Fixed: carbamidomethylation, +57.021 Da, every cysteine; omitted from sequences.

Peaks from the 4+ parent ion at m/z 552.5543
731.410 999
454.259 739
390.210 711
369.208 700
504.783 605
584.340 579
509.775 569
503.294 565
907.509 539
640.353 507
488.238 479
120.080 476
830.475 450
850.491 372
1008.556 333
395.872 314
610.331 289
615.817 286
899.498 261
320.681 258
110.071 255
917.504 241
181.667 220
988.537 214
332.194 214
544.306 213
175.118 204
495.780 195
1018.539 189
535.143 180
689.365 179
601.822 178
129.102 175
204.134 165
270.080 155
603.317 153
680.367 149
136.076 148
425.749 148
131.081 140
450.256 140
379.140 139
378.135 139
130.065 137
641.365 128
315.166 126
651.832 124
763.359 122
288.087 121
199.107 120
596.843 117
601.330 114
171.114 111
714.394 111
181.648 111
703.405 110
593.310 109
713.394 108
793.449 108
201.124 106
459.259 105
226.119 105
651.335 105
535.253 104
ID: KVNLEFVSANPTGPIHIGGTR, very strong, 99%
Mods: none; Calculated mass: 2206.1859 Da; Explained intensity: 67%; Organism: Mycobacterium tuberculosis; Observed mass: 2206.188 Da; Residues the ladder does not order: K1-E5, P14-I15, G18-T20
What each peak is: 731.41 is b6, 454.26 is y9++, 390.21 is y4, 369.21 is y11+++, 504.78 is y10++, 584.34 is b5, 503.29 is y5, 907.51 is y9, 640.35 is y6, 120.08 is immonium F, 830.48 is b7, 850.49 is y8, 1008.56 is y10, 610.33 is y12++, 899.50 is b8-H2O, 320.68 is y6++, 110.07 is immonium H, 917.50 is b8, 988.54 is b9, 544.31 is y11-H2O++, 175.12 is y1, 495.78 is y10-H2O++, 689.37 is y14++, 601.82 is y12-NH3++, 680.37 is y14-H2O++, 425.75 is y8++, 450.26 is b8-H2O++, 199.11 is int(PT), 601.33 is y12-H2O++, 171.11 is int(IG), 713.39 is b6-H2O, 459.26 is b8++

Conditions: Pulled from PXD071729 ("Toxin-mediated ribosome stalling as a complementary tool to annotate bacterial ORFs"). Species sampled: Mycobacterium tuberculosis H37Rv. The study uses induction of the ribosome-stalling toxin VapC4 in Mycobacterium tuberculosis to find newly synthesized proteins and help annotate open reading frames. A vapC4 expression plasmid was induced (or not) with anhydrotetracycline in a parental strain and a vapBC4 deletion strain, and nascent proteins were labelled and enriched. The protease here was trypsin. Note that the instrument was Orbitrap Eclipse.